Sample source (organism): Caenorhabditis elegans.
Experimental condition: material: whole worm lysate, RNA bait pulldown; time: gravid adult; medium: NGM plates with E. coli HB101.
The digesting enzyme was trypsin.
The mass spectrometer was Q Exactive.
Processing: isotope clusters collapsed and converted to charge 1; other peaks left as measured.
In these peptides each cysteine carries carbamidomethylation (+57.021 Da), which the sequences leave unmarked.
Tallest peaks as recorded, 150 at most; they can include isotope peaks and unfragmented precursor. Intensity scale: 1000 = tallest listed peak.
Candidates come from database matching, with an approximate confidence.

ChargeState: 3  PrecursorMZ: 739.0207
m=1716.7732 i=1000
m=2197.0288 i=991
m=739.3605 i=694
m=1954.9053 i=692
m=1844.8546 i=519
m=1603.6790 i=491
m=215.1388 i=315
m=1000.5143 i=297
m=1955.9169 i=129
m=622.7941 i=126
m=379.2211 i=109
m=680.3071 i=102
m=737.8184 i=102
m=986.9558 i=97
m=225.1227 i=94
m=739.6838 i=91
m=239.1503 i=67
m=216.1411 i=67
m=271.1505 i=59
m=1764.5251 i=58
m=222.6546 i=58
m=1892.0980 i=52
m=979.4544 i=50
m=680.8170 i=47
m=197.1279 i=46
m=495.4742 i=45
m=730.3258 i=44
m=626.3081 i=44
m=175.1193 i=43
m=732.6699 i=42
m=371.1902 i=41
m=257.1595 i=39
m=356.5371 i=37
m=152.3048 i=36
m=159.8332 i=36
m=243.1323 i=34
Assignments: 1716.7732 y14+; 1954.9053 y16-H2O+; 1844.8546 y15+; 1603.6790 y13+; 215.1388 a2+; 1000.5143 y8+; 1955.9169 y16-H2O+ iso1; 622.7941 y10++; 379.2211 y6++; 680.3071 y11++; 986.9558 y16++; 225.1227 b2-H2O+; 216.1411 a2+ iso1; 222.6546 y3++; 175.1193 y1+; 371.1902 b3+; 257.1595 int QK; 243.1323 b2+
Suggested sequence: EIQKLEDDEDNESPEIRR
How sure: 99%
Lower-ranked matches: none
Modified residues: none
Molecular formula: C90H147N27O38
Bonds covered: 10 of 17
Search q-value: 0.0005
Source protein: SURF6 homolog gldi-11 (gldi-11, Q23525)
Organism: Caenorhabditis elegans
Precursor neutral mass: 2214.040 Da
Order not shown by the fragments: E1-I2, E6-D7, E9-D10, N11-E12, S13-E15, I16-R17